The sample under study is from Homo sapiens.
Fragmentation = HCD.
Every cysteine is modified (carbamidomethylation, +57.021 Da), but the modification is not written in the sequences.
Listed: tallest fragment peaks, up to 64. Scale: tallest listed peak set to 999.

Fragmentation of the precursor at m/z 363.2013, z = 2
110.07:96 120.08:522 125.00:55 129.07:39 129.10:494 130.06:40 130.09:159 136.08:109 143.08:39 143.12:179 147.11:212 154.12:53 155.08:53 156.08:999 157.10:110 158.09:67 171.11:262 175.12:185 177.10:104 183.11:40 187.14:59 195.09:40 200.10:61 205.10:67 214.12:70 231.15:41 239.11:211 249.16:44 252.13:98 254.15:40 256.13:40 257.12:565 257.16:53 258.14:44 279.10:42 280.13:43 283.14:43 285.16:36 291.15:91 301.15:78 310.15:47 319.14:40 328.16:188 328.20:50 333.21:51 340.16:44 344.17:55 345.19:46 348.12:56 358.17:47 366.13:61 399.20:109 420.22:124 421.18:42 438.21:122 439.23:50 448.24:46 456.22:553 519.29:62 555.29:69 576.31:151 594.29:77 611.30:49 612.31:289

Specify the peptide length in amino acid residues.
The peptide has 8 residues.

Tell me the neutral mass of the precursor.
With 1.00728 as the proton mass, (m/z − 1.00728) × 2 = 724.388 Da.

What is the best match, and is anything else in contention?
LGVGAATH
Certainty: 99%

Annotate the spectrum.
| m/z | ion |
|---|---|
| 156.08 | y1 |
| 257.12 | y2 |
| 456.22 | y5 |
| 129.10 | internal-GV-CO |
| 612.31 | y7 |
| 171.11 | b2 |
| 239.11 | y2-H2O |
| 328.16 | y3 |
| 143.12 | a2 |
| 438.21 | y5-H2O |
| 157.10 | internal-GV |
| 399.20 | y4 |
| 110.07 | immonium H |
| 301.15 | internal-GAAT |
| 594.29 | y7-H2O |
| 214.12 | internal-GVG |
| 555.29 | y6 |
| 200.10 | y4 2+ |
| 310.15 | y3-H2O |
| 129.07 | internal-GA |
| 143.08 | internal-AA |
| 285.16 | internal-GVGA |

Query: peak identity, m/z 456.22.
The peak at m/z 456.22 comes from y5, that is, the last 5 residues (GAATH), charge 1+.